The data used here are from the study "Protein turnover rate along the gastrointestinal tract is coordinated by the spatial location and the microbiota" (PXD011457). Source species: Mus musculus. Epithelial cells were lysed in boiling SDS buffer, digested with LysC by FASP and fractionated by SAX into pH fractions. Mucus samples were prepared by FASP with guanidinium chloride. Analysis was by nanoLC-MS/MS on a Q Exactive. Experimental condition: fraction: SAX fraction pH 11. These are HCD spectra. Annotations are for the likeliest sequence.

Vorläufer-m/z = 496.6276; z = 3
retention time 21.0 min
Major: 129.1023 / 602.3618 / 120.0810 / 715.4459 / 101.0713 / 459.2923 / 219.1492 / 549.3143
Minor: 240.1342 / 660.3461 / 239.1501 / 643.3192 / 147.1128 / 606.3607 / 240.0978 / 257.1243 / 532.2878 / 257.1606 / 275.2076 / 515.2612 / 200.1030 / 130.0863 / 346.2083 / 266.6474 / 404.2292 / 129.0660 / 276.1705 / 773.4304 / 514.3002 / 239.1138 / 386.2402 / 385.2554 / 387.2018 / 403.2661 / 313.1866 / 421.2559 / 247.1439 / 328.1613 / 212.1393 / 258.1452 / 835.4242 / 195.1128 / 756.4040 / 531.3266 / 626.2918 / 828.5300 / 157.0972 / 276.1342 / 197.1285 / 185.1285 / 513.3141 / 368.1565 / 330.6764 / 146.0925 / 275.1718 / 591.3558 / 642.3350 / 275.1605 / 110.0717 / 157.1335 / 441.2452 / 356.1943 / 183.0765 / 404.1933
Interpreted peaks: y1 (147.1128), y2 (275.2076), y3 (403.2661), y4 (531.3266), y5 (602.3618), y6 (715.4459), y7 (828.5300), b2 (276.1705), b3 (404.2292), b4 (532.2878), b4^2+ (266.6474), b5 (660.3461), b5^2+ (330.6764), b6 (773.4304), y1-H2O (129.1023), y1-NH3 (130.0863), y3-H2O (385.2554), y3-NH3 (386.2402), y4-H2O (513.3141), y4-NH3 (514.3002), b3-NH3 (387.2018), b4-NH3 (515.2612), b5-H2O (642.3350), b5-NH3 (643.3192), b6-NH3 (756.4040), LAQ internal (313.1866), AQQ internal (328.1613), FQQ internal (404.1933), LAQQ internal (441.2452), imm(Q) (101.0713), imm(F) (120.0810)
Top candidate: KFQQQILAQQKK
Assignment confidence: 99%
Theoretical neutral mass: 1486.8620 Da; Error: -0.7 ppm; Intensity explained: 59%; From protein: Serine/threonine-protein kinase TAO3 (Taok3, Q8BYC6); Location: 532-543; Measured neutral mass: 1486.861 Da